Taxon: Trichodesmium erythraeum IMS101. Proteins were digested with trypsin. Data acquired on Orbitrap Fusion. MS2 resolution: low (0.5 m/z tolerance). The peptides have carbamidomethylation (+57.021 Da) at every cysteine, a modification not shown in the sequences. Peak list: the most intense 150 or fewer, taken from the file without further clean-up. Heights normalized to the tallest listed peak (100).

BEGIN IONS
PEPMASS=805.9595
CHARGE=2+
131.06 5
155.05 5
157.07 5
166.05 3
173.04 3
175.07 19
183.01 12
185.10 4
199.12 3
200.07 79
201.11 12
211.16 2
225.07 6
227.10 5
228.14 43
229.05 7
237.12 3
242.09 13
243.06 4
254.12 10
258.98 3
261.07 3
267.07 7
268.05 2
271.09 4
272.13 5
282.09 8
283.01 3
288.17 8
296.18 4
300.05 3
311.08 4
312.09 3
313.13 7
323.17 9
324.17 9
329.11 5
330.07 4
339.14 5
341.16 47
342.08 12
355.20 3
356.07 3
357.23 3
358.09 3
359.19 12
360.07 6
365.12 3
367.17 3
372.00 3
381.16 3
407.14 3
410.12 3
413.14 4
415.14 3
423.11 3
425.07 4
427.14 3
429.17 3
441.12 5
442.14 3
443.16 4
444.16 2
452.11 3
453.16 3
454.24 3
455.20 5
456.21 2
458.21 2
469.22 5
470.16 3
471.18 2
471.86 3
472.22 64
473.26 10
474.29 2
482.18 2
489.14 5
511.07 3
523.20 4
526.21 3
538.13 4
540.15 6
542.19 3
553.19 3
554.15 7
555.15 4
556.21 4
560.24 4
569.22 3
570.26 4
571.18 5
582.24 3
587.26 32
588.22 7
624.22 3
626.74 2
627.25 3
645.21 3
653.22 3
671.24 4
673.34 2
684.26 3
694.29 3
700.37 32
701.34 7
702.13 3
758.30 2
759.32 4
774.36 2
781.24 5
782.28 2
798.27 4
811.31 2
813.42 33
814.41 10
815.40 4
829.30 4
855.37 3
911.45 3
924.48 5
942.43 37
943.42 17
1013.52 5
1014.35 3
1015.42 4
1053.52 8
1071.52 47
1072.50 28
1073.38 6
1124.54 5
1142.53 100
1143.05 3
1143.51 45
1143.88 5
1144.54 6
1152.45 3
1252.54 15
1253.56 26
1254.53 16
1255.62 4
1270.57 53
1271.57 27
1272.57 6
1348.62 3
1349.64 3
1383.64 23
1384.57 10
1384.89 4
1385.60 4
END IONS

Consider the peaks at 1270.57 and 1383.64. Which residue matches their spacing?
Taking the difference yields 113.07, in agreement with leucine or isoleucine (L/I), residue mass 113.08.

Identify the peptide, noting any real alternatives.
NLLQAEELIDLAIR
Match confidence: 0.99
Alternative assignments: n/a

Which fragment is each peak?
  157.07 y1-H2O+
  175.07 y1+
  200.07 a2+
  228.14 b2+
  271.09 y2-NH3+
  288.17 y2+
  313.13 a3+
  323.17 b3-H2O+
  324.17 b3-NH3+
  341.16 b3+
  359.19 y3+
  452.11 b4-NH3+
  455.20 y4-NH3+
  469.22 b4+
  472.22 y4+
  473.26 y4+ isotope
  523.20 b5-NH3+
  540.15 b5+
  569.22 y5-H2O+
  570.26 y5-NH3+
  587.26 y5+
  588.22 y5+ isotope
  700.37 y6+
  701.34 y6+ isotope
  781.24 b7-NH3+
  782.28 b7-NH3+ isotope
  798.27 b7+
  813.42 y7+
  814.41 y7+ isotope
  911.45 b8+
  924.48 y8-H2O+
  942.43 y8+
  943.42 y8+ isotope
  1053.52 y9-H2O+
  1071.52 y9+
  1072.50 y9+ isotope
  1124.54 y10-H2O+
  1142.53 y10+
  1252.54 b11+
  1253.56 y11-NH3+
  1254.53 y11-NH3+ isotope
  1270.57 y11+
  1271.57 y11+ isotope
  1383.64 y12+
  1384.57 y12+ isotope

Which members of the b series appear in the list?
b2, b3, b4, b5, b7, b8 and b11.